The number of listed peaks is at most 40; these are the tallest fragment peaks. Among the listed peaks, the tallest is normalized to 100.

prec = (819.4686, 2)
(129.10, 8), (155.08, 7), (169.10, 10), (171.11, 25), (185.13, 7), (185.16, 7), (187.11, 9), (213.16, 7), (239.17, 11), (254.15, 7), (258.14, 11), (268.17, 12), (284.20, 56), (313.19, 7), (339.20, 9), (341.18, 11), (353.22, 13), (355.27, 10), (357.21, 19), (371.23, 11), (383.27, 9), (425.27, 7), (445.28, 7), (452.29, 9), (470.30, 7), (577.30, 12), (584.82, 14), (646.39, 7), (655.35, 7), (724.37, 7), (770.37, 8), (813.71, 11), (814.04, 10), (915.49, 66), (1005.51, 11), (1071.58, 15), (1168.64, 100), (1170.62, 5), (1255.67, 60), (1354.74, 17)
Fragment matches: 445.28 is y4, 915.49 is y8, 1071.58 is y10, 1168.64 is y11, 584.82 is y11^2+, 1255.67 is y12, 1354.74 is y13, 171.11 is b2, 284.20 is b3, 383.27 is b4, 470.30 is b5, 129.10 is y1-H2O, 357.21 is y3-NH3, 452.29 is b5-H2O, 355.27 is a4, 155.08 is PG internal, 169.10 is VS-H2O internal, 185.13 is AI internal, 185.16 is IV-CO internal, 187.11 is VS internal, 213.16 is IV internal, 254.15 is PGV internal, 341.18 is VSPG internal, 371.23 is AIVS internal, 655.35 is PMEIAL internal
Putative peptide: VAIVSPGVPMEIALNK
Match probability: 90%
Modifications: none
Precursor mass error: +0.3 ppm
Cleavages seen: 7 of 15
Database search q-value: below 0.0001
Protein: Hypoxia up-regulated protein 1 (NEZAVI_LOCUS3009, A0A9P0H3Q8)
Observed mass: 1636.923 Da

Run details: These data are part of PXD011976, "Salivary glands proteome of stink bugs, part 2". The sample under study is from Nezara viridula. The protease used was trypsin. Acquisition instrument: Q Exactive Plus.